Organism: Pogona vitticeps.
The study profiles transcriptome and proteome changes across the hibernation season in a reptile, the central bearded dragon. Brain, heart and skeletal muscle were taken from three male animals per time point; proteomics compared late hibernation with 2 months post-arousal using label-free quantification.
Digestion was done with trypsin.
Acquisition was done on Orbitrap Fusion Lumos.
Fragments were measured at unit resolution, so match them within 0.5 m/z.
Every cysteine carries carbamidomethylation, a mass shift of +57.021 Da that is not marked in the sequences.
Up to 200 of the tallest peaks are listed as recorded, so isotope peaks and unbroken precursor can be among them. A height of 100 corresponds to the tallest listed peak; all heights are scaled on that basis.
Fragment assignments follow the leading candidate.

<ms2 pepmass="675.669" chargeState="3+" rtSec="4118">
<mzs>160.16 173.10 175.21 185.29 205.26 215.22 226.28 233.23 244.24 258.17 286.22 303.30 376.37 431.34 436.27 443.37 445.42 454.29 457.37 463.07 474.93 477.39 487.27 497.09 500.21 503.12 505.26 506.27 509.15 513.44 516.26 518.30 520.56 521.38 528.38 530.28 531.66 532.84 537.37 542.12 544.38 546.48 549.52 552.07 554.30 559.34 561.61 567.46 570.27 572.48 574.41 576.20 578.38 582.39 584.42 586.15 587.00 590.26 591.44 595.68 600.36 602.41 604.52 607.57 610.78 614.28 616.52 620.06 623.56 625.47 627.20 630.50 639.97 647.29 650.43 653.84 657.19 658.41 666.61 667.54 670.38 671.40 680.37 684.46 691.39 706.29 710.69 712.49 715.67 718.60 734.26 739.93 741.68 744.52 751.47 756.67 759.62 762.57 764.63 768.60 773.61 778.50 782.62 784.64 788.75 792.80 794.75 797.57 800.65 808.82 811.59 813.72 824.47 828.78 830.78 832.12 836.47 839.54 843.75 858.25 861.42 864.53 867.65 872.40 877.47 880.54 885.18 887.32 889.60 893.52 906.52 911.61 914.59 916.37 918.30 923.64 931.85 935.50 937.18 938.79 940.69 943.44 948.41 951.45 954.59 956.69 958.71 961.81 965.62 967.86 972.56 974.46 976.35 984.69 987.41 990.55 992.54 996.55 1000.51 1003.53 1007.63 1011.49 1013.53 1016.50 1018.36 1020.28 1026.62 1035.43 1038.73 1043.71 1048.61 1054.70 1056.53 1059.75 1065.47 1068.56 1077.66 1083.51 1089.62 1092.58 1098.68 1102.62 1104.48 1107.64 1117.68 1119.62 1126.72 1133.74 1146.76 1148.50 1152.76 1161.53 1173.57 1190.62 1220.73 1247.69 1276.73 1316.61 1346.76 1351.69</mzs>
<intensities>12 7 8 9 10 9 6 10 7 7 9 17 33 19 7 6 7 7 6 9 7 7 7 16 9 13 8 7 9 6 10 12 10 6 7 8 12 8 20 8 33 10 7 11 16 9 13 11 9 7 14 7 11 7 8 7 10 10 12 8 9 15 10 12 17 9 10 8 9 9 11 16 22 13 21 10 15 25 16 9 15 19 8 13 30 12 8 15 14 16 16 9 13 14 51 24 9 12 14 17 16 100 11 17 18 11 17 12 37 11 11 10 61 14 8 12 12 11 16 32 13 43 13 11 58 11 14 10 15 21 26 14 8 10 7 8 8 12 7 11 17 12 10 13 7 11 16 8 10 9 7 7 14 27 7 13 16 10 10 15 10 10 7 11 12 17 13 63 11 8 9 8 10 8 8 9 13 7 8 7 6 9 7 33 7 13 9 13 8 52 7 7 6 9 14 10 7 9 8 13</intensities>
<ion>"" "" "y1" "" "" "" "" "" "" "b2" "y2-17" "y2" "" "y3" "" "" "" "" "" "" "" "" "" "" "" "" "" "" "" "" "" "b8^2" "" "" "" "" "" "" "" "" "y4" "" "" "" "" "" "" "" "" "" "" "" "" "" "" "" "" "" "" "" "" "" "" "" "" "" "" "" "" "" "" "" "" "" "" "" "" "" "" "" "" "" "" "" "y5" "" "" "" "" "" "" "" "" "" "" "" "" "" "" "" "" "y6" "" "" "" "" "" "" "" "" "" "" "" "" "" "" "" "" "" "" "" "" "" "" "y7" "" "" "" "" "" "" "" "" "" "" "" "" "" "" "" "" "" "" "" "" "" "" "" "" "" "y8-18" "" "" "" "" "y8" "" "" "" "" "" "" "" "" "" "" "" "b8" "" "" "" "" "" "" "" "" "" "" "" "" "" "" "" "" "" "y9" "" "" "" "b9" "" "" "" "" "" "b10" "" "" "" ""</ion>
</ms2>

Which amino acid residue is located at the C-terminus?
Arginine [R].

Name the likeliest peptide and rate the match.
KEEQEFDELVSFIQQR (almost certain)

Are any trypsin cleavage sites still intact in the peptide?
1; cleavage was missed after K1.